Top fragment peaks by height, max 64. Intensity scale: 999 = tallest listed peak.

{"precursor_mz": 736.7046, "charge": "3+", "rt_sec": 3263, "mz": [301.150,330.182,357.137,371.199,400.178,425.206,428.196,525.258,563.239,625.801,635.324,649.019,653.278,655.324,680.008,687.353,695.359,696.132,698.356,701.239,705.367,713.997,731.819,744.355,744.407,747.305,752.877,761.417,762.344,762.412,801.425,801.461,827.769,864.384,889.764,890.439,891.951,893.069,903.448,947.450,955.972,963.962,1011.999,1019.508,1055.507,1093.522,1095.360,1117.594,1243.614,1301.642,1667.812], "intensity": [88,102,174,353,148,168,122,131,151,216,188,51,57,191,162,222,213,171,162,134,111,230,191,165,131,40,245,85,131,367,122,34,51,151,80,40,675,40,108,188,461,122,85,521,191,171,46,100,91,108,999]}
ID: VAQELYDGKLNSESDVLEAK
Posterior probability: 90%
Competing matches: -
Calculated monoisotopic mass: 2207.0958 Da | Precursor error: -1.7 ppm | Share of listed intensity explained: 29% | Bonds covered: 7 of 19 | From protein: Membrane fusion protein, cobalt-zinc-cadmium efflux system (SAMN05444388_1217, A0A1M5VXF2) | Protein positions: 128-147 | Observed mass: 2207.092 Da
Fragment matches: [(301.15, "internal-DGK"), (680.01, "y18³⁺"), (695.36, "y13²⁺"), (744.36, "y14-NH3²⁺"), (752.88, "y14²⁺"), (761.42, "y7"), (890.44, "y8"), (1019.51, "y18²⁺"), (1117.59, "b10"), (1301.64, "b12-NH3"), (1667.81, "y15")]

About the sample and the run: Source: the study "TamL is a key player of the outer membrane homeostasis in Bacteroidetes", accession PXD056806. Sample species: Flavobacterium johnsoniae. The study asks what the TamA-like lipoprotein TamL does in the Bacteroidota Flavobacterium johnsoniae, using an IPTG-controlled TamL depletion strain. Cells were grown with IPTG (TamL expressed) or without it (TamL depleted), and outer membrane fractions and outer membrane vesicles were compared by label-free proteomics, with lipidomics and pull-downs as further analyses. The sample: medium: CYE medium. The proteins underwent trypsin digestion. The data come from timsTOF Pro.